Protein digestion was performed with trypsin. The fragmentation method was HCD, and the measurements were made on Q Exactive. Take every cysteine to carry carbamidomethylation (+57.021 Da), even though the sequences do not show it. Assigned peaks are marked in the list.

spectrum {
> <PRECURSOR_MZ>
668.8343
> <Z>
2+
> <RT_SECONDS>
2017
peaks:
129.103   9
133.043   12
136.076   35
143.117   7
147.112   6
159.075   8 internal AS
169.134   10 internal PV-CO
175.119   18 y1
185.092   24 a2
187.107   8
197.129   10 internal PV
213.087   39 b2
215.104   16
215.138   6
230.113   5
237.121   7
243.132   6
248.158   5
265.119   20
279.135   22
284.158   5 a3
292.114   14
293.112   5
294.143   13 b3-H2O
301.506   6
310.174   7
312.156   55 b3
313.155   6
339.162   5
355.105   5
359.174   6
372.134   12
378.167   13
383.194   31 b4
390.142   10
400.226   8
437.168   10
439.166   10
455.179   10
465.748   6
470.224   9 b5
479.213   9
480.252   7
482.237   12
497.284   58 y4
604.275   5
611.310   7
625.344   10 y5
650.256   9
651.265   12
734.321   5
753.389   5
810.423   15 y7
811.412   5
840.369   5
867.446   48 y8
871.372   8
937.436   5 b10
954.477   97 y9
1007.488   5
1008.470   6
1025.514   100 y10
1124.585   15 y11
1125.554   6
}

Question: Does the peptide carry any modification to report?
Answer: None to report.

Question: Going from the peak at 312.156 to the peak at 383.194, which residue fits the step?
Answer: The separation is 71.038, consistent with alanine (A) at residue mass 71.037.

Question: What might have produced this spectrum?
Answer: DPVASGGQQPPQR - 99%

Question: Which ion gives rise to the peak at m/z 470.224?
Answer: m/z 470.224 corresponds to b5, i.e. the first 5 residues (DPVAS), charge 1+.